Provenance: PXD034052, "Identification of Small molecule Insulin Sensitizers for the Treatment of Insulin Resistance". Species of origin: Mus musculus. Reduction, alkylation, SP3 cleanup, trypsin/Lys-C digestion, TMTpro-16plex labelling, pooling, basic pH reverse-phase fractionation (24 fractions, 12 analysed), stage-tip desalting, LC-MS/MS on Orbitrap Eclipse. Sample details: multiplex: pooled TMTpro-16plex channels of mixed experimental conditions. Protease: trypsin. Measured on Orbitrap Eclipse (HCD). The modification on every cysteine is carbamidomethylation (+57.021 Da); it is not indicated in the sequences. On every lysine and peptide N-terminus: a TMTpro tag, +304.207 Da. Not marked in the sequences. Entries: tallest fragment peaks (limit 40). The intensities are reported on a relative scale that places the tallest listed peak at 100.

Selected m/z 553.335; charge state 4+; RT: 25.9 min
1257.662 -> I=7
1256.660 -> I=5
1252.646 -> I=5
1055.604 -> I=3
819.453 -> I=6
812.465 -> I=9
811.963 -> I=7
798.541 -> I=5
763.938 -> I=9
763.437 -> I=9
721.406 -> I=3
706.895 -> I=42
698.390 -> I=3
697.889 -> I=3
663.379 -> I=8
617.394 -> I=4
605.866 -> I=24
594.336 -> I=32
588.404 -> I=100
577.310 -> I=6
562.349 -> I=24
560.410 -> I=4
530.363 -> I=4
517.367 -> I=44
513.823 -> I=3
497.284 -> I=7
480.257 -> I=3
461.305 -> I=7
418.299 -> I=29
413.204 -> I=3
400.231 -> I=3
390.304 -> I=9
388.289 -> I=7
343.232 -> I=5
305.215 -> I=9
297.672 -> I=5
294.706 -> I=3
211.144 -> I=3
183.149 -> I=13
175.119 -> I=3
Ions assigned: 175.12 y1 +R, 400.23 y3 +PQ, 497.28 y4 +P, 594.34 y5 +P, 297.67 y5^2, 513.82 y6^2 +K, 562.35 y7^2 +P, 605.87 y8^2 +S, 663.38 y9^2 +D, 706.90 y10^2 +S, 763.44 y11^2 +I, 811.96 y12^2 +P, 418.30 b1 +I, 517.37 b2 +V, 588.40 b3 +A, 798.54 b5 +PI, 480.26 y4-NH3, 577.31 y5-NH3, 697.89 y10-H2O^2, 390.30 a1, 560.41 a3, 183.15 internal-PI-CO, 211.14 internal-PI, 413.20 internal-PISD, 530.36 internal-PK, 617.39 internal-SPK, 305.22 cleaved tag, 698.39 y10-H2O^2 isotope, 763.94 y11^2 isotope, 812.47 y12^2 isotope
Candidates: {"IVAPISDSPKPPPQR": 0.99}
Modified residues: only the fixed ones
Formula: C88[13C]14H170N22[15N]4O27
Calculated monoisotopic mass: 2209.3080 Da
Explained intensity: 90%
Bonds covered: 13 of 14
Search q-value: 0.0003
Source protein: 6-phosphogluconolactonase (Pgls, Q9CQ60)
Location: 171-185
Species: Mus musculus
Order not shown by the fragments: P13-Q14